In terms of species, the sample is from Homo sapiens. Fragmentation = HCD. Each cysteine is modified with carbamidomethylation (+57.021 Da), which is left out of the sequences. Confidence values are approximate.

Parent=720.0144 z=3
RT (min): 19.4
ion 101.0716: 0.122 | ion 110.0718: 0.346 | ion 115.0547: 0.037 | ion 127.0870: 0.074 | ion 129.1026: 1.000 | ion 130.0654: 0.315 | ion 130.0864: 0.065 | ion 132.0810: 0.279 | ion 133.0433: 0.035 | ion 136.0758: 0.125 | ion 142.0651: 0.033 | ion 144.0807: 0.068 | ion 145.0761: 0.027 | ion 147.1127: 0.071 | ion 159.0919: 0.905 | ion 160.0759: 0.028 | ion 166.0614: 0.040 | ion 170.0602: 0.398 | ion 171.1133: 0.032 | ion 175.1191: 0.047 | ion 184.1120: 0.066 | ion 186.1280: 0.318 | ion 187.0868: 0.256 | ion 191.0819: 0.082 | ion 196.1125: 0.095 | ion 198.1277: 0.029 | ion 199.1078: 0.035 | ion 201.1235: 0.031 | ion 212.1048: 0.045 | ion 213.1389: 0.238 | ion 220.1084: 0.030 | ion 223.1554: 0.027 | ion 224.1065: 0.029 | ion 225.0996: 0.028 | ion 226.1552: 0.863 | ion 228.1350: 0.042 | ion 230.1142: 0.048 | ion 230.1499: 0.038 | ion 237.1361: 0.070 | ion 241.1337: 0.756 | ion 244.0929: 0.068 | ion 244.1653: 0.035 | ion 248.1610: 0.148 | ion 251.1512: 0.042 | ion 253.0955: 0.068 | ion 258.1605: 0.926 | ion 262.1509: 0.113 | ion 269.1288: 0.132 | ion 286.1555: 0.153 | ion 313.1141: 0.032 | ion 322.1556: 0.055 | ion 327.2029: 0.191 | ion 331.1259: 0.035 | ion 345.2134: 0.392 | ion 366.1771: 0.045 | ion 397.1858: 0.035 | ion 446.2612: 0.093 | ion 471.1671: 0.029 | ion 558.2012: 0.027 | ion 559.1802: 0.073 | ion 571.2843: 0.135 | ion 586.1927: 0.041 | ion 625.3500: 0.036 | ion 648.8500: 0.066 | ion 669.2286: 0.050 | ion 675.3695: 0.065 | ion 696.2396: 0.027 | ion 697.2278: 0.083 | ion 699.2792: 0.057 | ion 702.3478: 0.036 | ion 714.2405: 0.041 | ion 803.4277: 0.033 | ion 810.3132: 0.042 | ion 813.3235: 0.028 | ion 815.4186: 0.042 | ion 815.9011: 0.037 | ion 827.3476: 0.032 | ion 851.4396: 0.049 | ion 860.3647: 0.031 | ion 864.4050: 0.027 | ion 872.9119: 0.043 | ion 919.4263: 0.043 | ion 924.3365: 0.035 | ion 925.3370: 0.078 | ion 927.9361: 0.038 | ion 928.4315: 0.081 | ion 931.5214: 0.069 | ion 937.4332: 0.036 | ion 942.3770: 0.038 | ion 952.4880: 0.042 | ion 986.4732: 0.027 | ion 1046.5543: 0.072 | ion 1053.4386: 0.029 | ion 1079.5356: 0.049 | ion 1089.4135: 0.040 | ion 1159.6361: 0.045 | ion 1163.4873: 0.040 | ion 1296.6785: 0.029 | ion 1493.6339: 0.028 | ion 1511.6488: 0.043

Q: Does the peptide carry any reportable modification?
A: Modifications to report: none.

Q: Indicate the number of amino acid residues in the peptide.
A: Residue count: 18.

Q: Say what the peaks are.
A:
y2: 248.16
y3: 345.21
y4: 446.26
y6: 675.37
y7: 803.43
y8: 931.52
y9: 1046.55
y10: 1159.64
y11(2+): 648.85
y15(2+): 872.91
y17(2+): 986.47
b2: 286.16
y2-H2O: 230.15
y3-H2O: 327.20
y15-NH3(2+): 864.41
y16-H2O(2+): 927.94
y16-NH3(2+): 928.43
b3-NH3: 397.19
a2: 258.16
QDS-H2O internal: 313.11
QDS internal: 331.13
DHL internal: 366.18
SMDH internal: 471.17
imm(Q): 101.07
imm(H): 110.07
imm(W): 159.09

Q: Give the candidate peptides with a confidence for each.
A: WVQDSMDHLDKQTQTPKT, 0.99

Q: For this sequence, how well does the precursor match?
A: The calculated value is m/z 720.0126, and the resulting error is +2.5 ppm.

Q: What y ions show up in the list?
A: y2, y3, y4, y6, y7, y8, y9, y10, y11, y15 and y17.